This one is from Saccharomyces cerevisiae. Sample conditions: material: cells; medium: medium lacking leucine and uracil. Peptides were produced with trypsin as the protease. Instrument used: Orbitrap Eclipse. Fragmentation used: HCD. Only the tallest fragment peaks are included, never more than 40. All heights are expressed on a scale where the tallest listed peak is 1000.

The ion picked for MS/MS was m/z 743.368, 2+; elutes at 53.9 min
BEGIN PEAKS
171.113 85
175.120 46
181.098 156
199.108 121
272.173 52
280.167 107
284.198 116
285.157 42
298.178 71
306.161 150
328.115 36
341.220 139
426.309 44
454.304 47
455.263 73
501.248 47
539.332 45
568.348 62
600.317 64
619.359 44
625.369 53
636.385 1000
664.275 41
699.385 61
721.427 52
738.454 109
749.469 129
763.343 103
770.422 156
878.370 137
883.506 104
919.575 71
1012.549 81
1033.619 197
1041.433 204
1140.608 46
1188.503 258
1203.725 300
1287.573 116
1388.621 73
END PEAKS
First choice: DTEQEIAVVYYR 90%
PTMs: none; From protein: Glutathione synthetase GSH2 (GSH2, Q08220); Protein's organism: Saccharomyces cerevisiae; Observed mass: 1484.721 Da
Assigned peaks:
  175.120 y1
  328.115 b3-18
  501.248 y3
  600.317 y4
  699.385 y5
  770.422 y6
  883.506 y7
  1012.549 y8
  1140.608 y9